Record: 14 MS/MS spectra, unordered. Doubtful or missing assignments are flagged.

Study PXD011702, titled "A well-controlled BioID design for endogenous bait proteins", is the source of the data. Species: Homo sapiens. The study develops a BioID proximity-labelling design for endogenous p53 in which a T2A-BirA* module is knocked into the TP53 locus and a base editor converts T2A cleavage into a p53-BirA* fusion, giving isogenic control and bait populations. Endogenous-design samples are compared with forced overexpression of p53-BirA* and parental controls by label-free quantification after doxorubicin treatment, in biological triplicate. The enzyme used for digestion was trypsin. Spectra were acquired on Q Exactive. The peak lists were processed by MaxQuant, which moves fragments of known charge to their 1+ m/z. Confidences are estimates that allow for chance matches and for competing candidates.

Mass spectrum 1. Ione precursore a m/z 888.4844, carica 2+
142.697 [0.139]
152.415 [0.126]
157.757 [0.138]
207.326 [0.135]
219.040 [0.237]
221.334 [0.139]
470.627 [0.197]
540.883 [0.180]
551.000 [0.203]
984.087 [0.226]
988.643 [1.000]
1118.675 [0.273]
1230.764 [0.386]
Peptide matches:
#1 AADCGQLEILEFLLLK 60%
What each peak is:
mz,ion
988.643,y8
1230.764,y10

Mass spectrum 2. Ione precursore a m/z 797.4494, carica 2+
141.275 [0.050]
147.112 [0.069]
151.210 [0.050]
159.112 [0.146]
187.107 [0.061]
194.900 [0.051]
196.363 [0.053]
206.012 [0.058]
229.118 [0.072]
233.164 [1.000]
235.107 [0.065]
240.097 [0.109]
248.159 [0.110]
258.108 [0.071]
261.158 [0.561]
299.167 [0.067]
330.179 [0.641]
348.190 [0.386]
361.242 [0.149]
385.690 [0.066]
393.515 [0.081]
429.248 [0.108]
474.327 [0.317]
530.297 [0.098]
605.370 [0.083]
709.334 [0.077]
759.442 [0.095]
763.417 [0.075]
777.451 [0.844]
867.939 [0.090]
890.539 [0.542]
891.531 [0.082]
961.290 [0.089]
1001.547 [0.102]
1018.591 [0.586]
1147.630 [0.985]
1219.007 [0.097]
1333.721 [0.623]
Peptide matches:
#1 LFSVEQITAMLLTK 99%
Modifications: none | Monoisotopic mass: 1592.8848 Da | Explained intensity: 87% | Peptide ends: one end was not made by the enzyme
What each peak is:
mz,ion
233.164,a2
1147.630,y10
777.451,y7
330.179,b3-H2O
1333.721,y12
1018.591,y9
261.158,b2
890.539,y8
348.190,b3
474.327,y4
361.242,y3
159.112,int(SV-CO)
248.159,y2
240.097,int(EQ-H2O)
429.248,b4-H2O
759.442,y7-H2O
605.370,y5
229.118,int(VE)
258.108,int(EQ)
147.112,y1
235.107,int(FS)
187.107,int(SV)

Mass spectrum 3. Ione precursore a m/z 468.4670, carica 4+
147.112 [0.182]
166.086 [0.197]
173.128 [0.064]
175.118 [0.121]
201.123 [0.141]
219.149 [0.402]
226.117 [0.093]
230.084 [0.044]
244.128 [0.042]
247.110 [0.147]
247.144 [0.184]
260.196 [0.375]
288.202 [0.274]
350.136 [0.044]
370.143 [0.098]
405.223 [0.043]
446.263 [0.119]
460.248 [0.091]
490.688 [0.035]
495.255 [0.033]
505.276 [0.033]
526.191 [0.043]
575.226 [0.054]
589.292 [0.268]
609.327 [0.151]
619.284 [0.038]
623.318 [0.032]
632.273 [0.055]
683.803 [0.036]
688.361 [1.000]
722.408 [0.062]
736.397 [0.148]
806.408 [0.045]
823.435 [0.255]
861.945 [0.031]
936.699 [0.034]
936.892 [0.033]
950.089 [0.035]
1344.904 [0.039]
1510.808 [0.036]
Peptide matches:
#1 DKFNEC[Cysteinyl]GHVLYADIK 85%
Modifications: cysteinylation on C6 | Monoisotopic mass: 1869.8390 Da | Explained intensity: 23%
What each peak is:
mz,ion
260.196,y2
147.112,y1
609.327,y5
446.263,y4
226.117,b2-H2O
722.408,y6
575.226,b9^2+
350.136,int(YAD)
244.128,b2
619.284,y10^2+
683.803,y11^2+

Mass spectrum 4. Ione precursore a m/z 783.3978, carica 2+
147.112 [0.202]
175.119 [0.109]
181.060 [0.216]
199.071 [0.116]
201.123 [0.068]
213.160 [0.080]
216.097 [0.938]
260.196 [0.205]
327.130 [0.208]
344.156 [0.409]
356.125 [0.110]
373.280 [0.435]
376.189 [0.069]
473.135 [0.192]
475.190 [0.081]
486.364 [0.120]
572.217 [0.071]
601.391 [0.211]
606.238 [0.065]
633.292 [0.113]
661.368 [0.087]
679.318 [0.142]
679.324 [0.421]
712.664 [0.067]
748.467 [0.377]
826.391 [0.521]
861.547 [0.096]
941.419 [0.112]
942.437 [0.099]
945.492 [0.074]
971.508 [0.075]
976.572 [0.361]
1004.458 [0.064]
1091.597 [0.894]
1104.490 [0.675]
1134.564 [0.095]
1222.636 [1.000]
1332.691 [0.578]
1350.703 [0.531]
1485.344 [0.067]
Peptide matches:
#1 SQQMDDLFDILIK 99%
Modifications: none | Monoisotopic mass: 1564.7807 Da | Explained intensity: 67% | Peptide ends: one end was not made by the enzyme
What each peak is:
mz,ion
1222.636,y10
216.097,b2
1091.597,y9
1332.691,y11-H2O
1350.703,y11
373.280,y3
344.156,b3
748.467,y6
976.572,y8
601.391,y5
327.130,b3-NH3
260.196,y2
147.112,y1
486.364,y4
199.071,b2-NH3
861.547,y7
475.190,b4
572.217,b5-H2O
376.189,int(DLF)

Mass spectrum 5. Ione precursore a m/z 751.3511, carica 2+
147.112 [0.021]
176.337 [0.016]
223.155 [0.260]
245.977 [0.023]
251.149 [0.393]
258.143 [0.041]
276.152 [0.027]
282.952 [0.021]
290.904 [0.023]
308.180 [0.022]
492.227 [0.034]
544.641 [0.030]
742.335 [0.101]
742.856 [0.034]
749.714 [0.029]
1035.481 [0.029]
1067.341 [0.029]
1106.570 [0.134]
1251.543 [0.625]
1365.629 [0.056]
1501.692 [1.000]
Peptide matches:
#1 HLSEVQNMASEEK 90%
Modifications: none | Monoisotopic mass: 1500.6879 Da | Explained intensity: 86% | Peptide ends: one end was not made by the enzyme
What each peak is:
mz,ion
1501.692,prec
1251.543,y11
251.149,b2
223.155,a2
742.335,prec-H2O^2+
258.143,y2-H2O
492.227,y4
1035.481,y9
276.152,y2
147.112,y1

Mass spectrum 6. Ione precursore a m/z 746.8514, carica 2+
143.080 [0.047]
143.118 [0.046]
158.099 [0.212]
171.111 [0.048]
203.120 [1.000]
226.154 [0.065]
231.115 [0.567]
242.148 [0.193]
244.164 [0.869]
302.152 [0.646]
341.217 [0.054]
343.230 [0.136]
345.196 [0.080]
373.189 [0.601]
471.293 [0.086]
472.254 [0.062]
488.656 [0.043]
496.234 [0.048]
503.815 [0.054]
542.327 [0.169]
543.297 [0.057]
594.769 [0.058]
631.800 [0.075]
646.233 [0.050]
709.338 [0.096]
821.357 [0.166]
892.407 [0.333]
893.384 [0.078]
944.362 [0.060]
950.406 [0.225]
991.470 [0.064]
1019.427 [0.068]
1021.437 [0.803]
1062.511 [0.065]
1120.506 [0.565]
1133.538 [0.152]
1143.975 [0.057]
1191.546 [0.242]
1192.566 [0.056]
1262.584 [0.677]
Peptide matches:
#1 MVAAVAC[Glutathione]AQVPK 90%
Modifications: glutathionylation on C7 | Monoisotopic mass: 1491.6884 Da | Explained intensity: 81%
What each peak is:
mz,ion
203.120,a2
244.164,y2
1021.437,y7
1262.584,y10
302.152,b3
373.189,b4
231.115,b2
1120.506,y8
1191.546,y9
950.406,y6
242.148,int(VAA)
542.327,y5
343.230,y3
471.293,y4
345.196,a4
631.800,y10^2+
226.154,y2-H2O
472.254,b5
543.297,b6
341.217,int(VAAV)
171.111,int(VA)
143.080,int(AA)
143.118,int(VA-CO)

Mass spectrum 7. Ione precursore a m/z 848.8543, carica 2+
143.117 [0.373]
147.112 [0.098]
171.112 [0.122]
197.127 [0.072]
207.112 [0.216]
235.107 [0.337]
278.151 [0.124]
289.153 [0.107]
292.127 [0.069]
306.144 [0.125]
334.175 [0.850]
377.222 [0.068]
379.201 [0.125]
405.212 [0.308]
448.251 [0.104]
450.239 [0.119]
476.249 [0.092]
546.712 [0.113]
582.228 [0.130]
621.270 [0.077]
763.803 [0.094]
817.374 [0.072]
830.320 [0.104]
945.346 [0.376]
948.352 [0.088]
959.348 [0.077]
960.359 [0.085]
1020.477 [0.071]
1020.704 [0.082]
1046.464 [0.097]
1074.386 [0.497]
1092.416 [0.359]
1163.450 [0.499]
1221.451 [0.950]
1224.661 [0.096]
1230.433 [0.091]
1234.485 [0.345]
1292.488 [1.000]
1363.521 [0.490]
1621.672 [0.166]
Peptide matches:
#1 GLYAAFDC[Glutathione]TATMK 85%
Modifications: glutathionylation on C8 | Monoisotopic mass: 1695.6943 Da | Explained intensity: 69%
What each peak is:
mz,ion
1292.488,y9
1221.451,y8
334.175,b3
1074.386,y7
1363.521,y10
143.117,a2
235.107,int(YA)
405.212,b4
207.112,int(YA-CO)
1621.672,y12-H2O
379.201,y3
306.144,int(YAA)
278.151,y2
171.112,b2
450.239,y4
448.251,a5
147.112,y1
763.803,y11^2+
476.249,b5
960.359,y6 isotope
959.348,y6

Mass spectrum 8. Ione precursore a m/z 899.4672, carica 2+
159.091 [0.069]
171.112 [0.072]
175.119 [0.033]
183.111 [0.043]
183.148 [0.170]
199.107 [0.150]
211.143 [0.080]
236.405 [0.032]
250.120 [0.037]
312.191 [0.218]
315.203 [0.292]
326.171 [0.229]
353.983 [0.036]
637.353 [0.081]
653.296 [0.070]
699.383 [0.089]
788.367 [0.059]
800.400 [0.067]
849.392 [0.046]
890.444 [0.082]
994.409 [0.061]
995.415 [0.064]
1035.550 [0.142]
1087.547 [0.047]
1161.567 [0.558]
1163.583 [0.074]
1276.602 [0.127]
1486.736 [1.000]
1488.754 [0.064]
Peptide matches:
#1 TPLPIDPSMFPTWPAK 90%
Modifications: none | Monoisotopic mass: 1796.9171 Da | Explained intensity: 77% | Peptide ends: one end was not made by the enzyme
What each peak is:
mz,ion
1486.736,y13
1161.567,y10
315.203,y3
326.171,int(PID)
312.191,b3
183.148,int(PL-CO)
199.107,b2
1276.602,y11
699.383,y6
637.353,b6
211.143,int(PL)
171.112,a2
159.091,Imm-W

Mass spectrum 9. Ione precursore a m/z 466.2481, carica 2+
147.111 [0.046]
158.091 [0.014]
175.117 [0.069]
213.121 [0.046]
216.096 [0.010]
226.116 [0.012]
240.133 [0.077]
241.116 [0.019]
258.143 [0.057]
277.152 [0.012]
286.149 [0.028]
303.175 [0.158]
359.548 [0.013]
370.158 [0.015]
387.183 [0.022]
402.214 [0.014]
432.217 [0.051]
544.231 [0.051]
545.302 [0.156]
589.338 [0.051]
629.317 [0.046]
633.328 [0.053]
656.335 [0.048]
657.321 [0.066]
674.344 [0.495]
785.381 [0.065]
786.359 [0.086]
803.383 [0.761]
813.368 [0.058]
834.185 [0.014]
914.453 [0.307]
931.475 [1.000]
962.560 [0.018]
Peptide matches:
#1 KEELEQR 90%
Modifications: none | Monoisotopic mass: 930.4771 Da | Explained intensity: 82% | Peptide ends: one end was not made by the enzyme
What each peak is:
mz,ion
931.475,prec
803.383,y6
674.344,y5
303.175,y2
545.302,y4
786.359,y6-NH3
240.133,b2-H2O
175.117,y1
657.321,y5-NH3
785.381,y6-H2O
258.143,b2
432.217,y3
656.335,y5-H2O
629.317,b5
286.149,y2-NH3
387.183,b3
241.116,b2-NH3
370.158,b3-NH3
158.091,y1-NH3

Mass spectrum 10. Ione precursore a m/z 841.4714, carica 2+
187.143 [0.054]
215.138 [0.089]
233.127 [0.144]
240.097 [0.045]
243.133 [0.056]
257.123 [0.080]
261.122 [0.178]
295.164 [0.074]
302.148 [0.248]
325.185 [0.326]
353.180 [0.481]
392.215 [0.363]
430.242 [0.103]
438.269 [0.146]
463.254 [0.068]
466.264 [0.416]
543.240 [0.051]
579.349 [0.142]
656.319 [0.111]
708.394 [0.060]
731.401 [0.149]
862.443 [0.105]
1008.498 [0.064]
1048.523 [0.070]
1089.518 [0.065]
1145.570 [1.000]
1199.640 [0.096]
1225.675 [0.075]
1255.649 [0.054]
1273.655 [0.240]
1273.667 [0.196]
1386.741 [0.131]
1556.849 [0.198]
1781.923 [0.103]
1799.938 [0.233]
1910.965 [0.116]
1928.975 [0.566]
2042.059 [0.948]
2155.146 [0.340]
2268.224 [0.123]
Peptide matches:
#1 TLLEGSGLESIISIIH 45%
What each peak is:
mz,ion
215.138,b2
1225.675,y12
187.143,a2

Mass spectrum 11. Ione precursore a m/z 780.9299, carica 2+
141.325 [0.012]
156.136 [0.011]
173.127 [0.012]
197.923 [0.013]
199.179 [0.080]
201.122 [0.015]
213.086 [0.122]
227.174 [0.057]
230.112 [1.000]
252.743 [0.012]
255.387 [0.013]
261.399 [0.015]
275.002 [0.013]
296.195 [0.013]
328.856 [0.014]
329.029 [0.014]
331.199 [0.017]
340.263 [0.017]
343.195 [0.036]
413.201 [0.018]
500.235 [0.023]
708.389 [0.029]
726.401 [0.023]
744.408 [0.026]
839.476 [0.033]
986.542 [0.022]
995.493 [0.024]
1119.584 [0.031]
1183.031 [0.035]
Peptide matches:
#1 LILSETSIFDVLPN 90%
Modifications: none | Monoisotopic mass: 1559.8447 Da | Explained intensity: 83% | Peptide ends: one end was not made by the enzyme
What each peak is:
mz,ion
230.112,y2
213.086,y2-NH3
199.179,a2
227.174,b2
343.195,y3
839.476,b8-H2O
1119.584,b10
744.408,b7
726.401,b7-H2O
986.542,b9-H2O
201.122,int(LS)
173.127,int(LS-CO)

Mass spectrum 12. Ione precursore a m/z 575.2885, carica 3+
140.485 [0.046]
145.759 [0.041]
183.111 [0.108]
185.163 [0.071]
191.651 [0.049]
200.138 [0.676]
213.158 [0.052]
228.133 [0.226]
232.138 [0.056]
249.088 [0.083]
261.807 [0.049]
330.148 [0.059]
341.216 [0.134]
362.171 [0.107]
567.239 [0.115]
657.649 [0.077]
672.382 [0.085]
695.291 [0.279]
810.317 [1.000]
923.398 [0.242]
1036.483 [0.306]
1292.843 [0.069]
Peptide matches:
#1 NLLVTM[Oxidation]LIDQLC[Cysteinyl]GR 85%
Modifications: oxidation on M6 and cysteinylation on C12 | Monoisotopic mass: 1722.8467 Da | Explained intensity: 85%
What each peak is:
mz,ion
810.317,y6
200.138,a2
1036.483,y8
695.291,y5
923.398,y7
228.133,b2
341.216,b3
567.239,y4
362.171,int(TM[Oxidation]L)
249.088,int(TM[Oxidation])
185.163,int(LV-CO)
232.138,y2
213.158,int(LV)

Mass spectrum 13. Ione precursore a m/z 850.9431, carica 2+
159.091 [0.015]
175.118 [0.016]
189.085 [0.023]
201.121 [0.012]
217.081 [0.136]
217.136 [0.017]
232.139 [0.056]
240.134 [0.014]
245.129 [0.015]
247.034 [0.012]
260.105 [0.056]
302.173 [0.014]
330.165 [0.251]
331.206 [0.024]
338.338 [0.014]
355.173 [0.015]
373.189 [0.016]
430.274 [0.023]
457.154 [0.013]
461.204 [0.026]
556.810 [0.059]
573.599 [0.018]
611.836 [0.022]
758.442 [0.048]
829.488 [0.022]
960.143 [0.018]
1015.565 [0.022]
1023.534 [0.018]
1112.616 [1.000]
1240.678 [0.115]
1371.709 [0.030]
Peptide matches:
#1 SEIMQPWAQTVVVGR 99%
Modifications: none | Monoisotopic mass: 1699.8716 Da | Explained intensity: 95% | Peptide ends: one end was not made by the enzyme
What each peak is:
mz,ion
1112.616,y10
330.165,b3
217.081,b2
1240.678,y11
556.810,y10^2+
232.139,y2
260.105,int(MQ)
758.442,y7
1371.709,y12
461.204,b4
331.206,y3
189.085,a2
430.274,y4
829.488,y8
1015.565,y9
611.836,y11-H2O^2+
217.136,int(IM-CO)
175.118,y1
373.189,int(IMQ)
245.129,int(IM)
355.173,int(PWA)
159.091,Imm-W
302.173,a3
201.121,int(TV)

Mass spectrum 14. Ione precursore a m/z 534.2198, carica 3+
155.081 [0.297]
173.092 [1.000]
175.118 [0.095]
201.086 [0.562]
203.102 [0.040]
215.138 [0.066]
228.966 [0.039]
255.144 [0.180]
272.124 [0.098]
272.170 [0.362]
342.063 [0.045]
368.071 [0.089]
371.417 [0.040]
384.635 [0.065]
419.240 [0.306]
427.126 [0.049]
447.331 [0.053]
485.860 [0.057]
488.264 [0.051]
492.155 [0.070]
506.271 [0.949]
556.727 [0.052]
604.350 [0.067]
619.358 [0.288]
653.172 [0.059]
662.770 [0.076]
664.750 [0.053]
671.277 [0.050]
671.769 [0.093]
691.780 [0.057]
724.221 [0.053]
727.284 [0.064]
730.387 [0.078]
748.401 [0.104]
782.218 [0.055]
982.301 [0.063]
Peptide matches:
#1 AEAEAQAEELSFPR plus an iron(III) ion in place of three protons (+52.911 Da), site not determined 90%
What each peak is:
mz,ion
173.092,a2
506.271,y4
201.086,b2
272.170,y2
419.240,y3
619.358,y5
255.144,y2-NH3
748.401,y6
272.124,b3
175.118,y1
730.387,y6-H2O
982.301,b9
653.172,b6
691.780,y12-H2O^2+
724.221,b7
488.264,y4-H2O